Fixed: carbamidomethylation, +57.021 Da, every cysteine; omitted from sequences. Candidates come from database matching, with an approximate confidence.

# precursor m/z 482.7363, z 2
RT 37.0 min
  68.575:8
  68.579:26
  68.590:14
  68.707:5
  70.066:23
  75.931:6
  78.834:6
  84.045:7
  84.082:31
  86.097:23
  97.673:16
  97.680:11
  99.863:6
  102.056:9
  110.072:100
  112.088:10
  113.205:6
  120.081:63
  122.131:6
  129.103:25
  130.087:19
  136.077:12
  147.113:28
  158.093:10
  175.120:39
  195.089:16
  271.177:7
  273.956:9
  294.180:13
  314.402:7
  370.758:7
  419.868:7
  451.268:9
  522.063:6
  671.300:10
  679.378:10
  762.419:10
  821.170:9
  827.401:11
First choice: HGSQGGFFK
Confidence: 0.98
Modified residues: none
Elemental formula: C44H61N13O12
Monoisotopic mass: 963.4563 Da
Error: +1.8 ppm
Share of listed intensity explained: 50%
Bonds covered: 4 of 8
Species: Leishmania tarentolae
Explained peaks:
  68.575:8 [n/a]
  68.579:26 [n/a]
  68.590:14 [n/a]
  68.707:5 [n/a]
  70.066:23 [n/a]
  75.931:6 [n/a]
  78.834:6 [n/a]
  84.045:7 [immonium Q-NH3]
  84.082:31 [immonium K-NH3]
  86.097:23 [n/a]
  97.673:16 [n/a]
  97.680:11 [n/a]
  99.863:6 [n/a]
  102.056:9 [n/a]
  110.072:100 [immonium H]
  112.088:10 [n/a]
  113.205:6 [n/a]
  120.081:63 [immonium F]
  122.131:6 [n/a]
  129.103:25 [y1-H2O+]
  130.087:19 [y1-NH3+]
  136.077:12 [n/a]
  147.113:28 [y1+]
  158.093:10 [n/a]
  175.120:39 [n/a]
  195.089:16 [b2+]
  271.177:7 [n/a]
  273.956:9 [n/a]
  294.180:13 [y2+]
  314.402:7 [n/a]
  370.758:7 [n/a]
  419.868:7 [n/a]
  451.268:9 [n/a]
  522.063:6 [n/a]
  671.300:10 [b7+]
  679.378:10 [n/a]
  762.419:10 [n/a]
  821.170:9 [n/a]
  827.401:11 [y8+]

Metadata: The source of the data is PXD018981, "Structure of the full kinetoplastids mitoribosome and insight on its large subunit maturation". Organisms in this study: Leishmania tarentolae and Trypanosoma cruzi cruzi. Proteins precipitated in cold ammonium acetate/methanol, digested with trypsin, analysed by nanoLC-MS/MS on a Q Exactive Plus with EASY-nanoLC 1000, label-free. Proteolytic enzyme: trypsin. The peptide ions were fragmented by HCD.